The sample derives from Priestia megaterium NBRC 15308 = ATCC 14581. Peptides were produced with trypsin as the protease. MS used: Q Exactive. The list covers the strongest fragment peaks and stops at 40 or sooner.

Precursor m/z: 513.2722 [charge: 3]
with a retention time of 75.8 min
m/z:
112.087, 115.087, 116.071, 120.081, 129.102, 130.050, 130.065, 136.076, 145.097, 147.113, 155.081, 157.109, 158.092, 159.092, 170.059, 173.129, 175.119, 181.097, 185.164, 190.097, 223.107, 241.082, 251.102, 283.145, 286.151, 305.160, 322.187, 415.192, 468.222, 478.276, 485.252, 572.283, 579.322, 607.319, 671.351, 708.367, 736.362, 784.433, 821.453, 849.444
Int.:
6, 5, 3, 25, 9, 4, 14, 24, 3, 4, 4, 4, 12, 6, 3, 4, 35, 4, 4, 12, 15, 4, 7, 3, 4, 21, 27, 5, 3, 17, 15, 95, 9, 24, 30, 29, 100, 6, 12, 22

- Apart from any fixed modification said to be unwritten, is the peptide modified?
  No, none to report.

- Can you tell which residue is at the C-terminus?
  Arginine [R].

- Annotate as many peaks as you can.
  175.119 (y1+ +R); 322.187 (y2+ +F); 485.252 (y3+ +Y); 572.283 (y4+ +S); 671.351 (y5+ +V); 784.433 (y6+ +L); 157.109 (y1-H2O+); 158.092 (y1-NH3+); 305.160 (y2-NH3+); 468.222 (y3-NH3+); 478.276 (b4-H2O+); 607.319 (b5-H2O+); 736.362 (b6-H2O+); 849.444 (b7-H2O+); 223.107 (internal SY-CO); 251.102 (internal SY); 286.151 (internal RE); 415.192 (internal REE); 112.087 (imm. R-NH3); 120.081 (imm. F); 136.076 (imm. Y)

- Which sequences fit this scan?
  EPLREELVSYFR, firm

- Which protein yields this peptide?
  UTP--glucose-1-phosphate uridylyltransferase (galU_5, A0AAX6BSH8), residues 274 to 285 (shared; other genes: 2).

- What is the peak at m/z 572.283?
  The peak at m/z 572.283 is y4+: the last 4 residues (SYFR), charge 1+.